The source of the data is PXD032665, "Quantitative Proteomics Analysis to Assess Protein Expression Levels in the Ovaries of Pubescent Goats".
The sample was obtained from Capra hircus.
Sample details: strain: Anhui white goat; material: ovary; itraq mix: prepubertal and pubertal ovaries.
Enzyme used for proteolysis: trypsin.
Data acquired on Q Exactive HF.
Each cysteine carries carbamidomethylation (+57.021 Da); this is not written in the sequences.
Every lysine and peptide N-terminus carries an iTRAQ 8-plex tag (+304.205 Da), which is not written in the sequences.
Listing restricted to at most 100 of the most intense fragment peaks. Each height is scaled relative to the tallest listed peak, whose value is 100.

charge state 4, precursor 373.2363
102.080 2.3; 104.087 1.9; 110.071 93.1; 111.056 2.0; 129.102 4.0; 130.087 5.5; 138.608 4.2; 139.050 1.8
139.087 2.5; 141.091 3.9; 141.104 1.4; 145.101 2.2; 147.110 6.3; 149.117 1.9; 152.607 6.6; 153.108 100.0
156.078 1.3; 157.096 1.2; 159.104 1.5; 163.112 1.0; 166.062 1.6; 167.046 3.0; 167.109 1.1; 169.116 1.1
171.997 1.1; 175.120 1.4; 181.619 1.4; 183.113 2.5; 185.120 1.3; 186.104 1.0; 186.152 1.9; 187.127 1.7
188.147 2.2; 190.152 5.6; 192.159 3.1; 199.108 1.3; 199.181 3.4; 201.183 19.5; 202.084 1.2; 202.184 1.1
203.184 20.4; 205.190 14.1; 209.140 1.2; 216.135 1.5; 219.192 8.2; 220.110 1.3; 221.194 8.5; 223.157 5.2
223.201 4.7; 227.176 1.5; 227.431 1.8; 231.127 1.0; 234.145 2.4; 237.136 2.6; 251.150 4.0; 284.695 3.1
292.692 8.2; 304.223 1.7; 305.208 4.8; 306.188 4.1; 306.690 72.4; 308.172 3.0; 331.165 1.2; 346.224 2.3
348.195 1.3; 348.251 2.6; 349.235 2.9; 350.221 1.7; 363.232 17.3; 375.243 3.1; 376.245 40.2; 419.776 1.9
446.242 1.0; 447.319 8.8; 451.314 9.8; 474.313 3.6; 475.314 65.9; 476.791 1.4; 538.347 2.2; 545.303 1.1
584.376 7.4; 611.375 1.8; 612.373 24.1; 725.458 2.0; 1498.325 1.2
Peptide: AVHILNSK
Posterior probability: 99%
Formula: C53[13C]14H116N18[15N]2O17 | Calculated mass: 1488.9238 Da | Explained intensity: 53% | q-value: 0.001 | Precursor neutral mass: 1488.916 Da | Residues the ladder does not order: none
Peak identities: y1 +K (451.314) | y2 +S (538.347) | b1 +A (376.245) | b2 +V (475.314) | b3 +H (612.373) | b3²⁺ (306.690) | b4 +I (725.458) | b4²⁺ (363.232) | b5²⁺ +L (419.776) | b6²⁺ +N (476.791) | a1 (348.251) | a2 (447.319) | a3 (584.376) | int. IL-CO (199.181) | int. IL (227.176) | int. HI (251.150) | immonium H (110.071) | whole tag (305.208)